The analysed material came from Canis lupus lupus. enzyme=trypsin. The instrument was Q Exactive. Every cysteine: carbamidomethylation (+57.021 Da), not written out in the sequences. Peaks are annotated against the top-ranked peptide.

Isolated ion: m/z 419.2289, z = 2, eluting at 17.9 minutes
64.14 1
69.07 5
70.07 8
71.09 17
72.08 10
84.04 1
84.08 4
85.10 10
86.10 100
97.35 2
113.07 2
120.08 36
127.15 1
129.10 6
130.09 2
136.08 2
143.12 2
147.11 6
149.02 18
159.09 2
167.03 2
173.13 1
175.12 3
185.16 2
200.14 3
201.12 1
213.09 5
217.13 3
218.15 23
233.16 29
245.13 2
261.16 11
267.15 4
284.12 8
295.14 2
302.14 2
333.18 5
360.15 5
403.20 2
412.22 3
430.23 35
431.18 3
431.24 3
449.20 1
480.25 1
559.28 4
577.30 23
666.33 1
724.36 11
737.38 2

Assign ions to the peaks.
- Imm-P, 70.07
- Imm-K-NH3, 84.08
- Imm-L/I, 86.10
- Imm-F, 120.08
- y1-H2O, 129.10
- y1-NH3, 130.09
- y1, 147.11
- y2-H2O, 200.14
- y2-NH3, 201.12
- internal PD, 213.09
- internal FP-CO, 217.13
- y2, 218.15
- a2, 233.16
- internal FP, 245.13
- b2, 261.16
- internal FF-CO, 267.15
- internal PDA, 284.12
- internal FF, 295.14
- y3, 333.18
- internal FPD, 360.15
- y4-H2O, 412.22
- y4, 430.23
- y5-H2O, 559.28
- y5, 577.30
- y6, 724.36

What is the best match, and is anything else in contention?
  IFFPDAK 99%

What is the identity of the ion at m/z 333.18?
The ion y3 gives the peak at m/z 333.18; it corresponds to the last 3 residues (DAK), charge 1+.